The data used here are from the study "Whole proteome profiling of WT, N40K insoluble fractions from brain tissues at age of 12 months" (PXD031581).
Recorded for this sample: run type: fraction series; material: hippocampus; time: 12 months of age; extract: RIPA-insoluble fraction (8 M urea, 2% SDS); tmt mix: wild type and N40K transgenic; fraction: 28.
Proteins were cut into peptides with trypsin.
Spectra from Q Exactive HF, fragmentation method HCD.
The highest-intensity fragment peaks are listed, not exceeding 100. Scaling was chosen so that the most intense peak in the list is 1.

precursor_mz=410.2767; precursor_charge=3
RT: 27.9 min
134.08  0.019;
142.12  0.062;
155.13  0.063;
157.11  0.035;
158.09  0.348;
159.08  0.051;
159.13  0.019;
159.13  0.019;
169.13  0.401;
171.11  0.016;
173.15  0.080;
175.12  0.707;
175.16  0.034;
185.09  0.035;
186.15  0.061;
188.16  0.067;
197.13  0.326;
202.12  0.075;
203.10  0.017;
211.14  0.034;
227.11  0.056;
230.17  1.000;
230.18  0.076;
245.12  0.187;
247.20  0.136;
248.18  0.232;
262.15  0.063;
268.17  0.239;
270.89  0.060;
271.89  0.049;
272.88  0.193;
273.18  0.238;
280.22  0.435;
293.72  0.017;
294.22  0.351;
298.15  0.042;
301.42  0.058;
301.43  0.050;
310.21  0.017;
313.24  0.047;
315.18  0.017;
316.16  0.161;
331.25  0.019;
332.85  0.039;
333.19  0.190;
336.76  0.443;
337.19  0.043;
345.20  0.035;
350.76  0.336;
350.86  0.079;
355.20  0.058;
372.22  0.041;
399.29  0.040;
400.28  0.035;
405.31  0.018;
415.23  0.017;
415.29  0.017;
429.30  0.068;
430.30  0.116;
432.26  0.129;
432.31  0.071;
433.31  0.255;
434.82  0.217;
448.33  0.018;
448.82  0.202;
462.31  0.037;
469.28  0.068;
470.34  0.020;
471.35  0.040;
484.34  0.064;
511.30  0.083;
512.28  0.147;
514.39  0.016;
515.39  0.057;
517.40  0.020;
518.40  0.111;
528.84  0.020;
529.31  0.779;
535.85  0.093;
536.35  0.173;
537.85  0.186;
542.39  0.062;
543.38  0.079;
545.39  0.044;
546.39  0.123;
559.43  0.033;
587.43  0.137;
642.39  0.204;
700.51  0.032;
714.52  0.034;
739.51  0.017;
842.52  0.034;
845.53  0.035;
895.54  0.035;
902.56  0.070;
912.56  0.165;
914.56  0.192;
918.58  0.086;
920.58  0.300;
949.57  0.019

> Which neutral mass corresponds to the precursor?
1227.808 Da, i.e. (m/z − 1.00728) × 3.

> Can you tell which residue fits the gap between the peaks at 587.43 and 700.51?
The peaks are 113.08 apart, matching leucine or isoleucine (L/I) with residue mass 113.08.

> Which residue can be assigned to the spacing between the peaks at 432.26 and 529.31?
Observed 97.05, residue mass 97.05, matched to proline (P).

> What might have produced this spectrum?
[TMT6plex]-K[TMT6plex]IPVASR [high]

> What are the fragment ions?
cleaved tag: 230.17
y5: 529.31
y1: 175.12
b1++: 294.22
y1-NH3: 158.09
b2++: 350.76
int. PVA: 268.17
y6: 642.39
b4++: 448.82
y3: 333.19
y2-NH3: 245.12
y3-NH3: 316.16
y5-NH3: 512.28
b1: 587.43
y4: 432.26
y5-H2O: 511.30
b5++: 484.34
y2: 262.15
int. PVAS: 355.20
b3++: 399.29
y1-H2O: 157.11
a1: 559.43
b2: 700.51
int. IPV: 310.21
y4-NH3: 415.23
y3-H2O: 315.18

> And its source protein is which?
SURP and G-patch domain-containing protein 2 (Sugp2, Q8CH09), residues 244 to 250.

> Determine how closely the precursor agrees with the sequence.
The calculated m/z is 410.2762, so the error is +1.1 ppm.

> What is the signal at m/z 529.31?
Ion: y5. m/z: 529.31. Corresponds to the last 5 residues (PVASR), charge 1+.